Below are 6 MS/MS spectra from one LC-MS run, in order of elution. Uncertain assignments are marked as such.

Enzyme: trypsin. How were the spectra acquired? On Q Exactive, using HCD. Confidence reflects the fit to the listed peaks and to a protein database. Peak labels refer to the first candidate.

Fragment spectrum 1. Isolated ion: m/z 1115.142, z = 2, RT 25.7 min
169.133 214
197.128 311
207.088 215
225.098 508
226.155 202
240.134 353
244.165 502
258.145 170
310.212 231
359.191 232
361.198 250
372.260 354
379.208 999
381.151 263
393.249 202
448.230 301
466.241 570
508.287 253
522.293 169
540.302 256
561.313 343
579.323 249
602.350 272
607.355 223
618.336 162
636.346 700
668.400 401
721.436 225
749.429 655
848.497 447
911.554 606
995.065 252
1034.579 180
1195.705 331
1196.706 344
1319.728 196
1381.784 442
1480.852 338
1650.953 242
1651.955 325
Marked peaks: nothing assigned
Suggested sequence: none found

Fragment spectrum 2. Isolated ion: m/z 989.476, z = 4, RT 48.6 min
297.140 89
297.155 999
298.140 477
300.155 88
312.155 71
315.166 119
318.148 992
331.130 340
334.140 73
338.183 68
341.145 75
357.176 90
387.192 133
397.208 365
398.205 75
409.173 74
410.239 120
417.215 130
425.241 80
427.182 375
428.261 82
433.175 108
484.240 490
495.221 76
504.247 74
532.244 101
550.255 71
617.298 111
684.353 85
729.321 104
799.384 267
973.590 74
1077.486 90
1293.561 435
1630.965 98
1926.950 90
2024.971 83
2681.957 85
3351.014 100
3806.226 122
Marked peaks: 397.208 y3, 484.240 y4, 684.353 y6, 799.384 y7, 1077.486 y9, 1293.561 y11, 318.148 b3, 417.215 b4, 532.244 b5, 504.247 a5, 297.155 int(PAQ), 298.140 int(PAE), 300.155 int(DAL), 357.176 int(AVDA), 398.205 int(TPAQ), 410.239 int(PAQI), 427.182 int(PAEE), 433.175 int(M[Oxidation]AVD)
Suggested sequence: VM[Oxidation]AVDALASSHPLTTPAEEVN[Deamidated]TPAQISEMFDSISYSK as its M+1 isotope
Probability correct: 45%
Alternative assignments: VM[Oxidation]AVDALASSHPLTTPAEEVNTPAQISEMFDSISYSK as its M+2 isotope [35%]; VM[Oxidation]AVDALASSHPLTTPAEEVNTPAQ[Deamidated]ISEMFDSISYSK as its M+1 isotope [10%]
A deamidated peptide is hard to tell from a heavier isotope of the unmodified one.

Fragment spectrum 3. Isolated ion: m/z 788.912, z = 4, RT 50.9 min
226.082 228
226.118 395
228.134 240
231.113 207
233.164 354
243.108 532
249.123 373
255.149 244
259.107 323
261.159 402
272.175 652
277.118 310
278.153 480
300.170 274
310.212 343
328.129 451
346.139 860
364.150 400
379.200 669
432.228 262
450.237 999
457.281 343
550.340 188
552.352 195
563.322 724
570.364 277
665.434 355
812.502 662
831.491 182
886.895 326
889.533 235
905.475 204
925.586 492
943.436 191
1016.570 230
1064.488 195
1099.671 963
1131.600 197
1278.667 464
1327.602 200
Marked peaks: 278.153 y2, 379.200 y3, 450.237 y4, 563.322 y5, 905.475 y8, 1327.602 y11, 886.895 y15²⁺, 943.436 y16²⁺, 1064.488 y18²⁺, 228.134 b2, 552.352 b5, 665.434 b6, 812.502 b7, 925.586 b8, 432.228 y4-H2O, 310.212 int(PVI), 457.281 int(PVIF), 570.364 int(PVIFL)
Suggested sequence: LNKPVIFLVNQLDSDKC[Carbamidomethyl]DFDNLIATMK as its M+1 isotope
Probability correct: 98%
Modifications: carbamidomethylation on C17 | Chemical formula: C140H227N35O43S2 | Bonds covered: 14 of 26 | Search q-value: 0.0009

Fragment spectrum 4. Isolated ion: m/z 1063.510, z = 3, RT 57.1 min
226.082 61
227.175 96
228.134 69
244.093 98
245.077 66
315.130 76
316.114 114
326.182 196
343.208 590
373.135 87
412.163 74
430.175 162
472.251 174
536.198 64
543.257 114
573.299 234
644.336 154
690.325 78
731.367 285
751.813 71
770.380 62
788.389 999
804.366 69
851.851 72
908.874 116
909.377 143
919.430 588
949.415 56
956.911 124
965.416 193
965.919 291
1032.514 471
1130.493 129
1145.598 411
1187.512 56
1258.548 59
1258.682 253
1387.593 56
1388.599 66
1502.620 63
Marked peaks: 343.208 y3, 472.251 y4, 573.299 y5, 644.336 y6, 731.367 y7, 788.389 y8, 919.430 y9, 1032.514 y10, 1145.598 y11, 1258.682 y12, 430.175 b3, 543.257 b4, 690.325 b5, 804.366 b6, 1130.493 b8, 1187.512 b9, 1258.548 b10, 1387.593 b11, 1502.620 b12, 751.813 b12²⁺, 851.851 b14²⁺, 908.874 b15²⁺, 965.416 b16²⁺, 326.182 y3-NH3, 770.380 y8-H2O, 412.163 b3-H2O, 949.415 b7-H2O, 956.911 b16-NH3²⁺, 226.082 int(EN-H2O), 227.175 int(II), 228.134 int(NI), 244.093 int(EN), 245.077 int(ED), 315.130 int(AEN), 316.114 int(AED), 373.135 int(GAED), 909.377 b15²⁺ M+1, 965.919 b16²⁺ M+1, 1388.599 b11 M+1
Suggested sequence: EYHLFNYYGAEDAENIIILMGSATEPAR as its M+1 isotope
Probability correct: 99%
Modifications: none | Chemical formula: C143H211N35O46S | Bonds covered: 21 of 27 | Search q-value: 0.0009

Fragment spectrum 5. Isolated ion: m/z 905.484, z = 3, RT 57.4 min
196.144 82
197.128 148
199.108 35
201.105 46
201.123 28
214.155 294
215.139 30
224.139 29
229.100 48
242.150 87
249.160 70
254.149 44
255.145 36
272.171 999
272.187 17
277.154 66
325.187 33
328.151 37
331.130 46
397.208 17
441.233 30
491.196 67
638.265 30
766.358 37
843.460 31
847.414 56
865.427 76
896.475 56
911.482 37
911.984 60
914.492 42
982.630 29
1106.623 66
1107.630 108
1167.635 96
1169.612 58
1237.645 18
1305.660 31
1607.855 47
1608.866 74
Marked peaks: 272.171 y2, 843.460 y7, 914.492 y8, 1167.635 y11, 1607.855 y15, 242.150 b2, 255.145 y2-NH3, 896.475 y8-H2O, 224.139 b2-H2O, 214.155 a2, 197.128 int(VP), 199.108 int(PT), 201.105 int(PM-CO), 229.100 int(PM), 254.149 int(PGV), 325.187 int(PGVA), 328.151 int(PTE), 397.208 int(ELPG), 441.233 int(PTEL), 491.196 int(PMFD), 638.265 int(PMFDF), 766.358 int(PMFDFK), 1608.866 y15 M+1
Suggested sequence: QIPMFDFKVPTELPGVATEILDPR as its M+1 isotope
Probability correct: 90%
Modifications: none | Chemical formula: C125H197N29O36S | Bonds covered: 6 of 23 | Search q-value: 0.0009

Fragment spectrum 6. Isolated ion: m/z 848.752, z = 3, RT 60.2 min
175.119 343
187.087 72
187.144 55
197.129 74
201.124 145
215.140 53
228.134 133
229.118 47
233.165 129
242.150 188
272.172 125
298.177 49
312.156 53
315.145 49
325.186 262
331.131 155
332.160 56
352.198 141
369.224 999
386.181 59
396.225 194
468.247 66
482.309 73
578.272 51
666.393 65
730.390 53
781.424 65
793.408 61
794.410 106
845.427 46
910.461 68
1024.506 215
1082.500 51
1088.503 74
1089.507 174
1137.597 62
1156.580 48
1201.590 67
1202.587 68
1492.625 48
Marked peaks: 175.119 y1, 272.172 y2, 369.224 y3, 482.309 y4, 730.390 y6, 845.427 y7, 1088.503 y9, 1201.590 y10, 1082.500 b9, 352.198 y3-NH3, 666.393 y6-CH4SO, 781.424 y7-CH4SO, 910.461 y8-CH4SO, 1024.506 y9-CH4SO, 197.129 int(PV), 228.134 int(VQ), 242.150 int(QL), 315.145 int(WQ), 325.186 int(PVQ), 386.181 int(QAW), 396.225 int(PVQA), 1089.507 y9 M+1, 1202.587 y10 M+1
Suggested sequence: EGWPVQAWQLFINEDTM[Oxidation]IPPR as its M+1 isotope
Probability correct: 90%
Modifications: oxidation on M17 | Chemical formula: C117H171N29O33S | Bonds covered: 9 of 20 | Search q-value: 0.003